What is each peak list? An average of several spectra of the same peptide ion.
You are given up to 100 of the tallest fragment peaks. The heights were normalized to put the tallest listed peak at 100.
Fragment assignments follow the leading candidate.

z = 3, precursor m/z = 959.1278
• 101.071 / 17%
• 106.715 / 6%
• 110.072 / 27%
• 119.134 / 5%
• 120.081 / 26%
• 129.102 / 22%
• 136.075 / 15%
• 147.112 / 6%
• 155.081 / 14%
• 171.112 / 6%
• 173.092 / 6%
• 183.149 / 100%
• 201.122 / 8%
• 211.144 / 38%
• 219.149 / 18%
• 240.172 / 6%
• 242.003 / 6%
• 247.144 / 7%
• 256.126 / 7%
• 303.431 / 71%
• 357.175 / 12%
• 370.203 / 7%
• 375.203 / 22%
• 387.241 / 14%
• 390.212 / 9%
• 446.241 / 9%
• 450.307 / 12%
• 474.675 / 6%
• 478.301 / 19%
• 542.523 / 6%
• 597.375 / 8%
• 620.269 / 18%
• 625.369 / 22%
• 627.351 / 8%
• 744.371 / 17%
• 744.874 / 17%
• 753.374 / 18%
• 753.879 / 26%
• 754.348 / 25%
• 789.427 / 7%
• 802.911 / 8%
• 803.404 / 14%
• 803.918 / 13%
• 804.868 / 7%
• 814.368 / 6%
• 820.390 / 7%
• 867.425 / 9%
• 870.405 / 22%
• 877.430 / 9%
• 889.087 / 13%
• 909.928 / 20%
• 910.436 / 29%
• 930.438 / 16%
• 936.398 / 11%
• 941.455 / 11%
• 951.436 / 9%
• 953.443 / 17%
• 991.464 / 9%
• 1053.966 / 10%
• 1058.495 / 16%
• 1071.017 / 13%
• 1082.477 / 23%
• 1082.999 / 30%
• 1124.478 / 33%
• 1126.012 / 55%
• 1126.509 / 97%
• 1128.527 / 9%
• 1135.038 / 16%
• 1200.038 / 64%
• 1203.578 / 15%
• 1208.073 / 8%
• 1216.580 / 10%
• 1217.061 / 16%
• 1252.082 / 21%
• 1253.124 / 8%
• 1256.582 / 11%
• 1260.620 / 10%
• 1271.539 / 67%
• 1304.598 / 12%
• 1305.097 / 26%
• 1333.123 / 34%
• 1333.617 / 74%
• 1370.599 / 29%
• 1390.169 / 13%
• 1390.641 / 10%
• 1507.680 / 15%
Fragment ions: 620.269 is y6, 936.398 is y8 +C(cam)R, 1124.478 is y10 +ST, 1271.539 is y11 +F, 1370.599 is y12 +V, 1507.680 is y13 +H, 754.348 is y13(2+), 804.868 is y14(2+) +T, 909.928 is y16(2+) +PL, 1053.966 is y18(2+) +C(cam)Q, 1082.477 is y19(2+) +G, 1126.012 is y20(2+) +S, 1304.598 is y23(2+) +PLF, 1333.123 is y24(2+) +G, 889.087 is y24(3+), 211.144 is b2 +PL, 478.301 is b5 +GPL, 625.369 is b6 +F, 753.374 is b14(2+), 802.911 is b15(2+) +V, 1128.527 is b20(2+), 171.112 is y2-H2O, 744.371 is b14-H2O(2+), 744.874 is b14-NH3(2+), 867.425 is b16-H2O(2+), 183.149 is a2, 240.172 is a3, 450.307 is a5, 597.375 is a6, 953.443 is prec-NH3(3+), 155.081 is GP internal, 219.149 is VF-CO internal, 247.144 is VF internal, 101.071 is imm Q, 110.072 is imm H, 120.081 is imm F, 753.879 is b14(2+) M+1, 803.404 is b15(2+) M+1, 803.918 is b15(2+) M+2, 910.436 is y16(2+) M+1, 1126.509 is y20(2+) M+1, 1305.097 is y23(2+) M+1, 1333.617 is y24(2+) M+1
Possible peptides:
#1 PLGPLFSGC(cam)QPLTHVFSTC(cam)RPSC(cam)SGL (prob. 99%)
Mods: carbamidomethylation on C9, carbamidomethylation on C19 and carbamidomethylation on C23
Chemical formula: C125H195N35O37S3

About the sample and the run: The sample comes from Escherichia coli. Note that fragmentation was by HCD.